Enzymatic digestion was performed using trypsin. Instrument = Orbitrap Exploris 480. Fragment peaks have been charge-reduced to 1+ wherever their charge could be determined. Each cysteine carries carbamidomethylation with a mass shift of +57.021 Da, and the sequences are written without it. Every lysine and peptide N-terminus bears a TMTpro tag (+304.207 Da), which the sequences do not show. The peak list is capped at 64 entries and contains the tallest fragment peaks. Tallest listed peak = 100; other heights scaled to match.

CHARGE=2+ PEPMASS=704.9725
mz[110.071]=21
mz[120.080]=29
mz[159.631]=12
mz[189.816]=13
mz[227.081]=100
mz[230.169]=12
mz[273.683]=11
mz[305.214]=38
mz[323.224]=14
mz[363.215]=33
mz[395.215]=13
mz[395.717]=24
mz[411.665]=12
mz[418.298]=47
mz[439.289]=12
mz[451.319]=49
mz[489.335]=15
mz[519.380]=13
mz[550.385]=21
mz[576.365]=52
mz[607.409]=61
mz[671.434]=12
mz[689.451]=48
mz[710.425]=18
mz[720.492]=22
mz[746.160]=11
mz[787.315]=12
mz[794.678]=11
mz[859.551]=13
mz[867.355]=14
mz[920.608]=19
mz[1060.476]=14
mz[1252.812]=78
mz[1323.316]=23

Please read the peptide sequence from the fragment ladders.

Precursor: m/z 704.9725; charge: 2+; neutral mass: 1407.930 Da.

y ions in order from the C-terminus, measured from water plus a proton (19.018):
y1 451.319: +432.301 = K(+304.21)
y2 550.385: +99.066 = V
y3 607.409: +57.024 = G
y4 720.492: +113.083 = L/I
y6 920.608: +200.116 = maybe L/I + S, or T + V; order not shown
Difference between MH+ and the last y ion: 488.33 = maybe A + L/I, after taking off the terminal +304.21; order not shown

Reading the b ions from the N-terminus, with a proton (1.007) as the start:
b1 418.298: +417.291 = L/I with the terminal +304.21
b2 489.335: +71.037 = A
b3 576.365: +87.030 = S
b4 689.451: +113.086 = L/I
b6 859.551: +170.100 = maybe A + V, or G + L/I; order not shown
How far from the last b ion to MH+ minus water? 531.38 = maybe K(+304.21) + V; order not shown

The peptide comes out as LASIIGVK, calculated mass 1407.931 Da. The steps do not tell L from I, so the letters chosen there are not shown by the ladders.

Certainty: 0.99
Matched peaks:
| m/z | ion |
|---|---|
| 305.21 | cleaved tag |
| 418.30 | b1 |
| 451.32 | y1 |
| 489.34 | b2 |
| 550.39 | y2 |
| 576.37 | b3 |
| 607.41 | y3 |
| 671.43 | b4-H2O |
| 689.45 | b4 |
| 720.49 | y4 |
| 859.55 | b6 |
| 920.61 | y6 |